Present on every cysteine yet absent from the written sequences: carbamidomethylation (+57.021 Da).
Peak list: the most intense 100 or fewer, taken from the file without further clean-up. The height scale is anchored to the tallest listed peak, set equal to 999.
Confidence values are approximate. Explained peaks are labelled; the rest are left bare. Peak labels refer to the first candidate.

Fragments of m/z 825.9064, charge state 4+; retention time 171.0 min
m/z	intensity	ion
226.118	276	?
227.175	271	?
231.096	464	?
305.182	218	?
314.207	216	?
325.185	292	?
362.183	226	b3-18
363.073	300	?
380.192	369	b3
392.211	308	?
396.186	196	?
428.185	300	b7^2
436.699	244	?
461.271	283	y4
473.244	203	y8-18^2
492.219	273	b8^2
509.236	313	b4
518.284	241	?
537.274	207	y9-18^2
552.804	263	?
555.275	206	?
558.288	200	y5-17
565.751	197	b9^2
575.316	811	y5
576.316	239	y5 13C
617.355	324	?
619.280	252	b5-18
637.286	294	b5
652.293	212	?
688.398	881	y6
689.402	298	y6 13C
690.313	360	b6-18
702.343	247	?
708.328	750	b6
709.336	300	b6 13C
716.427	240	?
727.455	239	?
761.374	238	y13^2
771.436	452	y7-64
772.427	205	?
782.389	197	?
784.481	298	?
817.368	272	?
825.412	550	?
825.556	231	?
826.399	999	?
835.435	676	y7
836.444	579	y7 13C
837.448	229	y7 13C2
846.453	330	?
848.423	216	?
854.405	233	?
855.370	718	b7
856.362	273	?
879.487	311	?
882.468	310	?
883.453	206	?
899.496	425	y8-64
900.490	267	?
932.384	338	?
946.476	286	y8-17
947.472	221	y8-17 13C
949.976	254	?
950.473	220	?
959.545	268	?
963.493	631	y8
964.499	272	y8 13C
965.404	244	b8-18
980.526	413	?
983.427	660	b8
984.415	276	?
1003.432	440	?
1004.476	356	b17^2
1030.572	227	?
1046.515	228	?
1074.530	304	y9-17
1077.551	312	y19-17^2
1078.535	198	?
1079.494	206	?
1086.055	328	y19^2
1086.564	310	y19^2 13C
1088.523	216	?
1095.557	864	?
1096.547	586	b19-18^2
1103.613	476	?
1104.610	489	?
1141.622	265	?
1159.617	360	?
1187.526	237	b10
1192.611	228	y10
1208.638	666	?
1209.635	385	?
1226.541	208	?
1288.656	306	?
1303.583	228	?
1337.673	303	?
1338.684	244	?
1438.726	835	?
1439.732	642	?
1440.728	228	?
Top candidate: ELHEQAM[Oxidation]QFGQLLTHLDTTQQM[Oxidation]INNSLK 99%
Mods: oxidation on M7 and oxidation on M22
Cleavages seen: 16 of 27
Organism: Danio rerio
Neutral mass: 3299.596 Da
Looks chimeric with: NSYEEALDQLETLK, charge 2, m/z 826.90; its peaks: y7 846.45, y8 959.55, y9 1030.57, y10 1159.62, y11 1288.66

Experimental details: Sampled organism(s): Danio rerio. Sample conditions: material: whole brain homogenate. The protein sample was treated with trypsin for digestion. Acquisition instrument: Q Exactive.